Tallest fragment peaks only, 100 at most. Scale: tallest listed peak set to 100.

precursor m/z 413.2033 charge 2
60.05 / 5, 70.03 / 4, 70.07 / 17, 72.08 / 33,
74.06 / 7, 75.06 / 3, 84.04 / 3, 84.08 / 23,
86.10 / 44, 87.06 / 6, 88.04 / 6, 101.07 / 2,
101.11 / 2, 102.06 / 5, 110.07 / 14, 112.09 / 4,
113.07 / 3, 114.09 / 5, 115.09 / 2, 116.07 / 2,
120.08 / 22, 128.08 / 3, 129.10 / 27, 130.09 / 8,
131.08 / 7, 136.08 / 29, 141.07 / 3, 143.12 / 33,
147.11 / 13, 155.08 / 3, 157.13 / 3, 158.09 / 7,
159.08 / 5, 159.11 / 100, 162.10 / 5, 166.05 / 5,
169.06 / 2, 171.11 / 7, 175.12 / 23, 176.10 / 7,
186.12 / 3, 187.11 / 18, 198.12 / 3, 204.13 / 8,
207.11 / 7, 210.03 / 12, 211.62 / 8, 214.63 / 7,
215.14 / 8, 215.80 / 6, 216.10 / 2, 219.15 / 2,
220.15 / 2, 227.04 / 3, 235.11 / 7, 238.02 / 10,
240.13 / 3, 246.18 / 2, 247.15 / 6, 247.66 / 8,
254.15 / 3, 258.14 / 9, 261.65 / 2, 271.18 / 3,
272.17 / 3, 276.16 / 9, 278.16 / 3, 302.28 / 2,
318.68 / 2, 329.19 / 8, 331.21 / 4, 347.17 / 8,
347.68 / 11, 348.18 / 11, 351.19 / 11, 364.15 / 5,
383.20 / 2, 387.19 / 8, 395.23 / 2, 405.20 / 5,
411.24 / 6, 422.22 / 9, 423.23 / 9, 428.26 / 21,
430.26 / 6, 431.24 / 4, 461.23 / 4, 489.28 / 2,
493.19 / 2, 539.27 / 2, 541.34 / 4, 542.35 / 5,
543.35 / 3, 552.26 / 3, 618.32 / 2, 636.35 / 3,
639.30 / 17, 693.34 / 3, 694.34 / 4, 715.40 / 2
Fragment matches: 147.11 [y1] | 276.16 [y2] | 405.20 [y3] | 552.26 [y4] | 639.30 [y5] | 187.11 [b2] | 129.10 [y1-H2O] | 130.09 [y1-NH3] | 258.14 [y2-H2O] | 387.19 [y3-H2O] | 60.05 [a1] | 159.11 [a2] | 364.15 [int. SFE] | 493.19 [int. SFEE] | 72.08 [Imm-V] | 84.04 [Imm-E-H2O] | 84.08 [Imm-K-NH3] | 101.11 [Imm-K] | 102.06 [Imm-E] | 120.08 [Imm-F]
Interpretation: SVSFEEK (confidence 80%); other (confidence 20%)

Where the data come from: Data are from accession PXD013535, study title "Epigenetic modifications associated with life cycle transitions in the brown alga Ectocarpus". Sample: Ectocarpus siliculosus. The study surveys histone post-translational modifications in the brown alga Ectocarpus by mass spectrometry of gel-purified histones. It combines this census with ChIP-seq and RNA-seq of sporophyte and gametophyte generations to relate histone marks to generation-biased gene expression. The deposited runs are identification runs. Conditions of this sample: strain: Ec32; material: histones from isolated nuclei; extract: acid-extracted histones, SDS-PAGE gel band, protease digest. Proteolysis was carried out with trypsin. Fragmentation was carried out by HCD, with Q Exactive HF-X as the instrument.